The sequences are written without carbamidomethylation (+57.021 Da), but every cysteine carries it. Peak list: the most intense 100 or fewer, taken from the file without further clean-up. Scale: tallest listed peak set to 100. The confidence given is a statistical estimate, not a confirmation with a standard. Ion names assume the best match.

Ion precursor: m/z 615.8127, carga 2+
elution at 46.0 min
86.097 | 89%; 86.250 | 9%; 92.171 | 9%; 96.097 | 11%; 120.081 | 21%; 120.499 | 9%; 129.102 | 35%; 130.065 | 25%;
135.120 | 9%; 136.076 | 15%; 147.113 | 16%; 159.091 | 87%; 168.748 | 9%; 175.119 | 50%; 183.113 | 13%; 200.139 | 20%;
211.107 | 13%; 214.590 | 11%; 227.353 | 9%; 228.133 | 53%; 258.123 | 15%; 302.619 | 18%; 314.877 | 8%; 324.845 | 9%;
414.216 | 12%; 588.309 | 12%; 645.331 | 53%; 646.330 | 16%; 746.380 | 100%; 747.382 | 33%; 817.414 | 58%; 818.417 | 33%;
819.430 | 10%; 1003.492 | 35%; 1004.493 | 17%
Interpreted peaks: 86.097 (Imm-L/I); 159.091 (Imm-W); 175.119 (y1); 200.139 (a2); 211.107 (b2-17); 228.133 (b2); 258.123 (internal WA); 414.216 (b3); 588.309 (y6); 645.331 (y7); 646.330 (y7 M+1); 746.380 (y8); 747.382 (y8 M+1); 817.414 (y9); 818.417 (y9 M+1); 1003.492 (y10); 1004.493 (y10 M+1)
Hits: {"LNWATGGGLADR": "firm"}
Modified residues: none | Formula: C53H83N17O17 | Monoisotopic mass: 1229.6153 Da | Precursor error: -3.6 ppm | Intensity explained: 74% | Bonds covered: 6 of 11 | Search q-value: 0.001 | Protein match: RRM domain-containing protein (ASPBRDRAFT_137633, A0A1L9U4K3) | Precursor neutral mass: 1229.611 Da | Residues whose order the peaks leave open: L1-N2, G7-D11

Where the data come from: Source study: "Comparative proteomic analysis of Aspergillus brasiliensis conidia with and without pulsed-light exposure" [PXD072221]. The sample is from Aspergillus brasiliensis CBS 101740. Sample conditions: strain: CBS 101740; material: conidia; treatment: untreated control; dose: 0 J/cm2. The proteins had been digested by trypsin. Spectra were acquired on Q Exactive HF.